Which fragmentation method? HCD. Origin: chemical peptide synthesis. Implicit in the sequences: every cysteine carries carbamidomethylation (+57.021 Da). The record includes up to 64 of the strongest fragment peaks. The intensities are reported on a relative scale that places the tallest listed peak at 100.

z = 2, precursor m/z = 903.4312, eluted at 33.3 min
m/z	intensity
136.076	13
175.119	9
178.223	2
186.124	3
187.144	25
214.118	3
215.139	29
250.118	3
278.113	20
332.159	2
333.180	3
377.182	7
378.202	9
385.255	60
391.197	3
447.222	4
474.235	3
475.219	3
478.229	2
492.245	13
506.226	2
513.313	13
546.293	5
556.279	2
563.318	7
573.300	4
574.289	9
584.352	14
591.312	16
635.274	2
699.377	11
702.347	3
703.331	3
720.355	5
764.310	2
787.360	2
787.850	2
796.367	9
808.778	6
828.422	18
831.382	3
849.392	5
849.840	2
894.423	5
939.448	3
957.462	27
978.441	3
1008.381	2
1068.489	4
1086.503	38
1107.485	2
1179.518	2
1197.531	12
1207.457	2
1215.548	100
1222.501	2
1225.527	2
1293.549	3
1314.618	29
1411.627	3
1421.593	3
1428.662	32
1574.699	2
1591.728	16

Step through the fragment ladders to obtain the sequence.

With a charge of 2+, the precursor at m/z 903.4312 amounts to 1804.848 Da as a neutral molecule.

The y ladder begins at 19.018 (water plus a proton) and is read from the C-terminus:
y1 175.119: +156.101 = R
y3 385.255: +210.136 = a gap that fits L/I + P (order open)
y4 513.313: +128.058 = Q
y5 584.352: +71.039 = A
y6 699.377: +115.025 = D
y7 828.422: +129.045 = E
y8 957.462: +129.040 = E
y9 1086.503: +129.041 = E
y10 1215.548: +129.045 = E
y11 1314.618: +99.070 = V
y12 1428.662: +114.044 = N
y13 1591.728: +163.066 = Y
Remaining mass between the last y ion and MH+: 214.13 = a gap that fits L/I + T (order open)

The b ions, taken from the N-terminus, build up from a proton (1.007):
b2 215.139: +214.132 = a gap that fits L/I + T (order open)
b3 378.202: +163.063 = Y
b4 492.245: +114.043 = N
b5 591.312: +99.067 = V
b6 720.355: +129.043 = E
b7 849.392: +129.037 = E
b8 978.441: +129.049 = E
b9 1107.485: +129.044 = E
b10 1222.501: +115.016 = D
b11 1293.549: +71.048 = A
b12 1421.593: +128.044 = Q
The whole peptide (MH+ - H2O) lies 366.25 above the last b ion, matching an unread stretch

That gives {214.132}YNVEEEEDAQ{210.136}R; these steps do not settle the rest.

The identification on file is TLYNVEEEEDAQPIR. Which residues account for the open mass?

214.132 Da is TL, whose residues add up to 214.132.
210.136 Da is PI, whose residues add up to 210.137.
The peptide's calculated mass is 1804.848 Da.

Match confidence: secure, 99%
Interpreted peaks:
| m/z | ion |
|---|---|
| 175.12 | y1 |
| 385.26 | y3 |
| 513.31 | y4 |
| 584.35 | y5 |
| 699.38 | y6 |
| 828.42 | y7 |
| 957.46 | y8 |
| 1086.50 | y9 |
| 1215.55 | y10 |
| 1314.62 | y11 |
| 1428.66 | y12 |
| 1591.73 | y13 |
| 796.37 | y13 2+ |
| 215.14 | b2 |
| 378.20 | b3 |
| 492.25 | b4 |
| 591.31 | b5 |
| 720.36 | b6 |
| 849.39 | b7 |
| 978.44 | b8 |
| 1107.49 | b9 |
| 1222.50 | b10 |
| 1293.55 | b11 |
| 1421.59 | b12 |
| 939.45 | y8-H2O |
| 1068.49 | y9-H2O |
| 1197.53 | y10-H2O |
| 1411.63 | y12-NH3 |
| 1574.70 | y13-NH3 |
| 787.36 | y13-H2O 2+ |
| 787.85 | y13-NH3 2+ |
| 474.24 | b4-H2O |
| 475.22 | b4-NH3 |
| 573.30 | b5-H2O |
| 574.29 | b5-NH3 |
| 702.35 | b6-H2O |
| 703.33 | b6-NH3 |
| 831.38 | b7-H2O |
| 187.14 | a2 |
| 563.32 | a5 |
| 894.42 | precursor-H2O 2+ |
| 186.12 | internal-NV-CO |
| 214.12 | internal-NV |
| 250.12 | internal-YN-CO |
| 278.11 | internal-YN |
| 377.18 | internal-YNV |
| 391.20 | internal-LYN |
| 506.23 | internal-YNVE |
| 136.08 | Y immonium |